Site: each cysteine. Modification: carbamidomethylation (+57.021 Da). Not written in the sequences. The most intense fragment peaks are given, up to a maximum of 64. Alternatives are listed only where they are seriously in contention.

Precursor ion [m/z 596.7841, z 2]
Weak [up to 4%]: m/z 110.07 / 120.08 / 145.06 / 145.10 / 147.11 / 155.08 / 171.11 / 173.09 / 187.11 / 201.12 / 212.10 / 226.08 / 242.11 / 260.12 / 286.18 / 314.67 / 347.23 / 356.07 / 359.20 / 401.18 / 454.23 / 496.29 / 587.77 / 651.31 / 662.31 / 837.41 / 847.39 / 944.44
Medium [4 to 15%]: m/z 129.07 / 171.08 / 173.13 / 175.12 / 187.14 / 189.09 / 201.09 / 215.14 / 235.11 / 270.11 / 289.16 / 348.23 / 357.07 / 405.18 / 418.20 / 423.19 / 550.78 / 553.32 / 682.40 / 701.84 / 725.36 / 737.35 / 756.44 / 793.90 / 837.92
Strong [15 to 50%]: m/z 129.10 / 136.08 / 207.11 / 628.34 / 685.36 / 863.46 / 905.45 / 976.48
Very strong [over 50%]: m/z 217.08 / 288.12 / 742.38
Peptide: TDAYGGPIENR, 99%
Formula: C50H77N15O19
Calculated monoisotopic mass: 1191.5520 Da
Mass error: +1.4 ppm
Backbone bonds with an ion: 8 of 10
Protein: NADH:flavin oxidoreductase/12-oxophytodienoate reductase (A0A0F7SNM4)
Species: Phaffia rhodozyma
Neutral mass: 1191.554 Da
Order not shown by the fragments: T1-D2, P7-I8
Peak annotations: 136.08 (imm Y); 155.08 (int(GP)); 175.12 (y1); 189.09 (a2); 207.11 (int(AY-CO)); 212.10 (int(GGP)); 217.08 (b2); 235.11 (int(AY)); 260.12 (a3); 270.11 (b3-H2O); 288.12 (b3); 289.16 (y2); 314.67 (y5++); 401.18 (y3-NH3); 418.20 (y3); 454.23 (int(PIEN)); 587.77 (precursor-H2O++); 628.34 (y5); 685.36 (y6); 725.36 (y7-NH3); 742.38 (y7); 905.45 (y8); 976.48 (y9)

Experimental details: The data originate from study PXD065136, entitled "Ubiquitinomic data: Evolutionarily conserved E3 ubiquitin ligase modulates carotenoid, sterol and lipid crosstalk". Species sampled: Phaffia rhodozyma. Digestion enzyme: trypsin. Acquired on Q Exactive HF-X with HCD.